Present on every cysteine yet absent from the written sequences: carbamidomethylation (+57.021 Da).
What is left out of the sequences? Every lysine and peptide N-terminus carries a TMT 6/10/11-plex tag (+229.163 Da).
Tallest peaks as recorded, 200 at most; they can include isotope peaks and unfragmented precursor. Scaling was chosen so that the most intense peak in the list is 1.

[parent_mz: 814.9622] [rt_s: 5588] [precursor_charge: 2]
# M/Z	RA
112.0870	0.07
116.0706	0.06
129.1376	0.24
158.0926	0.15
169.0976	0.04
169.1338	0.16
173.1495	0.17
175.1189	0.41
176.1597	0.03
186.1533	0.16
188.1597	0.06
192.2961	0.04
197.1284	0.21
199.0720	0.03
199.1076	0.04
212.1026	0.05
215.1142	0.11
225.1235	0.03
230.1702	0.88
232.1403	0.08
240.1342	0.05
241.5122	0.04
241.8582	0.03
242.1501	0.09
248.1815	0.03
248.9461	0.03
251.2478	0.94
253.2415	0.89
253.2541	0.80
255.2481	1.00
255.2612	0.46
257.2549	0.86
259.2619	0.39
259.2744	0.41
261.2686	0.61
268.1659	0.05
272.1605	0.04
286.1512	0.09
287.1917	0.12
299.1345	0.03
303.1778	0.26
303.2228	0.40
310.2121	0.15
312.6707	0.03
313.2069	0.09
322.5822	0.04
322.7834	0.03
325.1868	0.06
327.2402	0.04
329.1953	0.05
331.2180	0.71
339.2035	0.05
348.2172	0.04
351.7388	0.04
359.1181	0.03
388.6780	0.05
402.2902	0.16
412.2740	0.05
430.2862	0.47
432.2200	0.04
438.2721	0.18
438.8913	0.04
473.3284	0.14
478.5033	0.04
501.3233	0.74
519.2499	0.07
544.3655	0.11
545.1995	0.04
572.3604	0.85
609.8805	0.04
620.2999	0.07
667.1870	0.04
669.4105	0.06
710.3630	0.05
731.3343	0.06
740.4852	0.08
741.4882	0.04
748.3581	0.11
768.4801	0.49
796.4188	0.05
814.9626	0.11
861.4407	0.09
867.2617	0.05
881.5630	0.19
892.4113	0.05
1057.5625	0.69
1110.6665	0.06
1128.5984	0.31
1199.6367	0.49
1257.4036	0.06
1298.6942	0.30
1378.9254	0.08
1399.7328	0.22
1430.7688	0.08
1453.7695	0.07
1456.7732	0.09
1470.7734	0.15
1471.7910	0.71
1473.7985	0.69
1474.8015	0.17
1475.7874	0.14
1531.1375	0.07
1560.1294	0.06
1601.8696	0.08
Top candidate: TVAAPVLQTSEAGR (secure)
PTMs: only the fixed ones | Molecular formula: C67[13C]4H122N19[15N]O23 | Precursor error: +0.1 ppm | Intensity explained: 46% | Cleavages seen: 13 of 13 | Protein: Eukaryotic translation initiation factor 4H (MGAL_10B006595, A0A8B6C3A0) | Species: Mytilus galloprovincialis | Order not fixed by the main ion series: none
Peak labels:
- 175.12: y1 +R
- 232.14: y2 +G
- 303.18: y3 +A
- 432.22: y4 +E
- 519.25: y5 +S
- 620.30: y6 +T
- 748.36: y7 +Q
- 861.44: y8 +L
- 1057.56: y10 +PV
- 1128.60: y11 +A
- 1199.64: y12 +A
- 1298.69: y13 +V
- 331.22: b1 +T
- 430.29: b2 +V
- 501.32: b3 +A
- 572.36: b4 +A
- 669.41: b5 +P
- 768.48: b6 +V
- 881.56: b7 +L
- 1110.67: b9 +QT
- 158.09: y1-NH3
- 215.11: y2-NH3
- 286.15: y3-NH3
- 731.33: y7-NH3
- 412.27: b2-H2O
- 303.22: a1
- 402.29: a2
- 473.33: a3
- 544.37: a4
- 740.49: a6
- 814.96: p 2+
- 240.13: int. AAP
- 242.15: int. VAA
- 268.17: int. APV
- 310.21: int. PVL
- 339.20: int. VAAP
- 438.27: int. PVLQ
- 112.09: immonium R-NH3
- 230.17: intact tag
- 129.14: reporter
- 741.49: a6 iso1

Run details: Organism(s): Mytilus galloprovincialis. The digest was prepared with trypsin. Acquisition instrument: LTQ Orbitrap Elite.